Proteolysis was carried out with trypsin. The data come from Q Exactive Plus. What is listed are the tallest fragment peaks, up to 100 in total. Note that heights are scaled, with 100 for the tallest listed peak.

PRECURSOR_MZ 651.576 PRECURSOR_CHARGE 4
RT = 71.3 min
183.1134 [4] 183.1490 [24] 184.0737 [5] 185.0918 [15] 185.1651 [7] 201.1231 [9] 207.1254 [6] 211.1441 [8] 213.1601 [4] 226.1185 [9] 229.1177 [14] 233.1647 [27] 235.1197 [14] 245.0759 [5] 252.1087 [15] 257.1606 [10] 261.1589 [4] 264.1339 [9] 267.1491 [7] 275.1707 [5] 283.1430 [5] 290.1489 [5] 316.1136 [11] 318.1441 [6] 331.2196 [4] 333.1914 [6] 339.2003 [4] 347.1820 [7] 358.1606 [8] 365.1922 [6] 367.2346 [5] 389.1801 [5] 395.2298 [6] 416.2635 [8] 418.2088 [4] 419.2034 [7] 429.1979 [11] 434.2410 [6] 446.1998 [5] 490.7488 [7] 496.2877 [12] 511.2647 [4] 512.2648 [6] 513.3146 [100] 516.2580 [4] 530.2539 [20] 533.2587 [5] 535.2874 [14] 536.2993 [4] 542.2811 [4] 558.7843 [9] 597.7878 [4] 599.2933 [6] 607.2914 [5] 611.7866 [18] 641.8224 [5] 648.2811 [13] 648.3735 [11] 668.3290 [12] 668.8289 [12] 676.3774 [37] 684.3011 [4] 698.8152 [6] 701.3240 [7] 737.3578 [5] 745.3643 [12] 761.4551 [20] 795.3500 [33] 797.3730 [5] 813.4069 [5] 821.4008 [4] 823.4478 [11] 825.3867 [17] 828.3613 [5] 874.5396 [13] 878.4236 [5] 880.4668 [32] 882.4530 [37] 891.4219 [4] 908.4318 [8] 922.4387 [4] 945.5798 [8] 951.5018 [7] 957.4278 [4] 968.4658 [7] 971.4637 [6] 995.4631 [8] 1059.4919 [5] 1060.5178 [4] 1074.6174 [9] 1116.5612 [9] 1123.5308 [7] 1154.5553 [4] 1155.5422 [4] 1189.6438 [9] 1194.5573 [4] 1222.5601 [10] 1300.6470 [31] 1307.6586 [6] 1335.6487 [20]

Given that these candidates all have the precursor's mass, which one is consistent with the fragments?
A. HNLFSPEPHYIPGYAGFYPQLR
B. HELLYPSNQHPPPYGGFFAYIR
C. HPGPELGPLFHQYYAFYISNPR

HNLFSPEPHYIPGYAGFYPQLR, candidate A. Number of matched b and y ions: 20 for A, 1 for B and 2 for C.

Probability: 99%
Labelled peaks: 513.3146: y4; 676.3774: y5; 880.4668: y7; 530.2539: b9++; 1335.6487: b11; 611.7866: b10++; 825.3867: b7; 252.1087: b2; 496.2877: y4-NH3; 668.8289: b11++ 13C; 668.3290: b11++; 745.3643: b13++; 823.4478: y6; 1222.5601: b10; 257.1606: y4++; 416.2635: y3; 951.5018: y8; 347.1820: b3-H2O; 318.1441: PGY internal; 365.1922: b3; 1307.6586: a11; 599.2933: b5; 512.2648: b4; 1059.4919: b9; 737.3578: PEPHYI internal; 446.1998: PGYAG internal; 389.1801: YPQ internal; 511.2647: PHYI internal; 339.2003: PQL internal; 922.4387: b8; 1154.5553: y10-NH3